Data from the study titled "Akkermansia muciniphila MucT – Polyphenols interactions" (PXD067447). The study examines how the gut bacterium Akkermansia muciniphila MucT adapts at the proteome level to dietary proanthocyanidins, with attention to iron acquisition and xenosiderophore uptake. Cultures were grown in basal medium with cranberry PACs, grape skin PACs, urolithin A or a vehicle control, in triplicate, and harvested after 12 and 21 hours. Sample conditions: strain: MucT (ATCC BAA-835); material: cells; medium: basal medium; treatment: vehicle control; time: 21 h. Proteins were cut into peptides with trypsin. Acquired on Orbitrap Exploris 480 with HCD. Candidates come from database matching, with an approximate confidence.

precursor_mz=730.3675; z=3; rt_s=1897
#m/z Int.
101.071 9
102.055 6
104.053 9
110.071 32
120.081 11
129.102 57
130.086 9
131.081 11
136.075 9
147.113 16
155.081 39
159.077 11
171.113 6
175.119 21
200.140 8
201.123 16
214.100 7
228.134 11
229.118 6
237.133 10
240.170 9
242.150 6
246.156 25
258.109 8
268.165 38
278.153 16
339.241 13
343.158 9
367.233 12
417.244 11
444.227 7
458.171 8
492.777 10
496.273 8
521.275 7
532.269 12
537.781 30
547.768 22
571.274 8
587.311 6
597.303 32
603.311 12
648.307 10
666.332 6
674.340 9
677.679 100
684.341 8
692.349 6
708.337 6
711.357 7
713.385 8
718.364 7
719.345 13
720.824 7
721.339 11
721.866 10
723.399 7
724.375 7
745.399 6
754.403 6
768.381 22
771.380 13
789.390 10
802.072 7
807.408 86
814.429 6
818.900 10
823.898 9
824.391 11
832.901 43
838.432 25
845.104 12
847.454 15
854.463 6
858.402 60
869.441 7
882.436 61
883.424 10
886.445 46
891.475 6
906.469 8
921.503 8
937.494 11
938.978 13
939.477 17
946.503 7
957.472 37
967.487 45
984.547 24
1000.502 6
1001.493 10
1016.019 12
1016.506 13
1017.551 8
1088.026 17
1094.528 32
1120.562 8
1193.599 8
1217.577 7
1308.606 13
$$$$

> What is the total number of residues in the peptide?
It contains 21 residues.

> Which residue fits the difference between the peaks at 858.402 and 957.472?
A gap of 99.070 fits valine (V), residue mass 99.068.

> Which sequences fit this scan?
ASPGLVENLDVHVSSYGSVMK (confidence 0.99)

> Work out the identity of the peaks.
y1 at 147.113; y2 at 278.153; y5 at 521.275; y6 at 684.341; y8 at 858.402; y9 at 957.472; y10 at 1094.528; y10²⁺ at 547.768; y11 at 1193.599; y11²⁺ at 597.303; y13²⁺ at 711.357; y15²⁺ at 832.901; y16²⁺ at 882.436; y17²⁺ at 938.978; y18²⁺ at 967.487; y19²⁺ at 1016.019; y19³⁺ at 677.679; b2 at 159.077; y1-H2O at 129.102; y1-NH3 at 130.086; y6-H2O at 666.332; y15-H2O²⁺ at 823.898; y15-NH3²⁺ at 824.391; a2 at 131.081; a3 at 228.134; PGL internal at 268.165; PGLV internal at 367.233; imm(E) at 102.055; imm(M) at 104.053; imm(H) at 110.071; imm(Y) at 136.075; y17²⁺ iso1 at 939.477